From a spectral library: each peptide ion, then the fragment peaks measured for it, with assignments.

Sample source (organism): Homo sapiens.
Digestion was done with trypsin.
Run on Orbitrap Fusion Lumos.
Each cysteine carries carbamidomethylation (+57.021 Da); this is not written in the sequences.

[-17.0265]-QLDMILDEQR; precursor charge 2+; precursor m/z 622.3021
149.135 [1.000] 660.330 [0.874] [y5] 136.075 [0.621] 395.192 [0.511] 895.377 [0.407]
149.128 [0.326] 340.150 [0.320] [b3] 207.112 [0.306] [b2-H2O] 773.415 [0.302] [y6] 201.123 [0.293]
175.119 [0.270] [y1] 235.108 [0.260] 547.248 [0.256] [y4] 432.221 [0.220] [y3] 1008.456 [0.219]
120.080 [0.209] 446.274 [0.192] 303.177 [0.188] [y2] 705.370 [0.185] 471.192 [0.171] [b4]
818.922 [0.153] 897.374 [0.149] 217.137 [0.140] 754.404 [0.131] 149.109 [0.129]
199.107 [0.124] 149.176 [0.120] 819.407 [0.118] 197.127 [0.115] [a2] 545.343 [0.111]
418.519 [0.109] 333.189 [0.107] 646.434 [0.102] 961.486 [0.098] 421.981 [0.098]
235.501 [0.085] 331.882 [0.085] 327.936 [0.083] 149.208 [0.083] 114.828 [0.065]
116.283 [0.062] 129.104 [0.062]
Certainty: secure